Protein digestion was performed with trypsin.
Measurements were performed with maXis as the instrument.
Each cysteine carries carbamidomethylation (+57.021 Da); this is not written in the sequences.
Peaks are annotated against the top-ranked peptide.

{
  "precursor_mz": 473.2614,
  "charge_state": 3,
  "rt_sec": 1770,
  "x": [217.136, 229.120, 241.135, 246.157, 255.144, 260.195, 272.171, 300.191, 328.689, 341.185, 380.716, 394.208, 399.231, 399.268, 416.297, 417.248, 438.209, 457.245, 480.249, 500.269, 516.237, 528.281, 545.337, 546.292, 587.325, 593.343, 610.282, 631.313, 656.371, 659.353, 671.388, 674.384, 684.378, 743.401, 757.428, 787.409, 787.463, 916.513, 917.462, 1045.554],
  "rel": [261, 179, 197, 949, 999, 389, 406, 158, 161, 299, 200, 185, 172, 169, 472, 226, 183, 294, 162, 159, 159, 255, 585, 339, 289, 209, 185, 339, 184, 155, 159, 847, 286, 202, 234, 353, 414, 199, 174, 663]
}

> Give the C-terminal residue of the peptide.
Residue: lysine (K).

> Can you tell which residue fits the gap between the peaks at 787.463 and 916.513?
Here the gap is 129.050, a match for glutamate (E) with its residue mass of 129.043.

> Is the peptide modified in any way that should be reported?
None to report.

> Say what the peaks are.
217.14 → a2
328.69 → y5-H2O++
399.27 → y3-NH3
416.30 → y3
500.27 → int. LKEE
528.28 → int. EELR
545.34 → y4
587.33 → y9++
631.31 → b5
656.37 → y5-H2O
674.38 → y5
787.46 → y6
916.51 → y7
1045.55 → y8

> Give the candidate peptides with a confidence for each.
MLKEEIEELRK (0.99)

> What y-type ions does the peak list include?
y3, y4, y5, y6, y7, y8 and y9.

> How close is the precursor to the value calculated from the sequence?
The expected m/z is 473.2622, making the error -1.6 ppm.

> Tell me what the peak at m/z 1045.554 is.
It is y8 at m/z 1045.554: the last 8 residues (EEIEELRK), charge 1+.